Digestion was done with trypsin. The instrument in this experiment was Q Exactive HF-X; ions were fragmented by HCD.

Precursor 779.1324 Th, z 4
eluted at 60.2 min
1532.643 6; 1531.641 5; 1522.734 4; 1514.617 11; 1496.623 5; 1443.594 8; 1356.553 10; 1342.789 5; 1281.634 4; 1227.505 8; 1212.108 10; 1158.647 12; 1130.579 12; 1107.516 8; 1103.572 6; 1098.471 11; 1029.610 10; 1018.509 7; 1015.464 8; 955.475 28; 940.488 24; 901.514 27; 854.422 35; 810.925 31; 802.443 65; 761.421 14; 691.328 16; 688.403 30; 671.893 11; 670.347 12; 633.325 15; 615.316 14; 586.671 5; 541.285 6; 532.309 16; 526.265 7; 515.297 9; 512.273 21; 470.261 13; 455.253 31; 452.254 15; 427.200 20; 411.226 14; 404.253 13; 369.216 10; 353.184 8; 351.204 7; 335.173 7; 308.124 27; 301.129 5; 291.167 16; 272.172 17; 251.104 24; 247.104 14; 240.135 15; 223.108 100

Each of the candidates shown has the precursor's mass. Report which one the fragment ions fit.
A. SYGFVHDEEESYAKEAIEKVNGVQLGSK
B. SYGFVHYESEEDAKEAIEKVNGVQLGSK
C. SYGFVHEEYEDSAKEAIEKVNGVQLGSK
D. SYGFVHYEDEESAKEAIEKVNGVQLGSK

D, namely SYGFVHYEDEESAKEAIEKVNGVQLGSK. Per candidate, the matched b and y ions number 17 for A, 18 for B, 19 for C and 22 for D.

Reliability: almost certain, 99%
Interpreted peaks:
* 291.167 = y3+
* 404.253 = y4+
* 532.309 = y5+
* 688.403 = y7+
* 802.443 = y8+
* 901.514 = y9+
* 1029.610 = y10+
* 515.297 = y10++
* 1158.647 = y11+
* 1342.789 = y13+
* 671.893 = y13++
* 586.671 = y17+++
* 1130.579 = y21++
* 1212.108 = y22++
* 251.104 = b2+
* 308.124 = b3+
* 691.328 = b6+
* 1098.471 = b9+
* 1227.505 = b10+
* 1356.553 = b11+
* 1443.594 = b12+
* 1514.617 = b13+
* 1496.623 = b13-H2O+
* 223.108 = a2+
* 301.129 = internal HY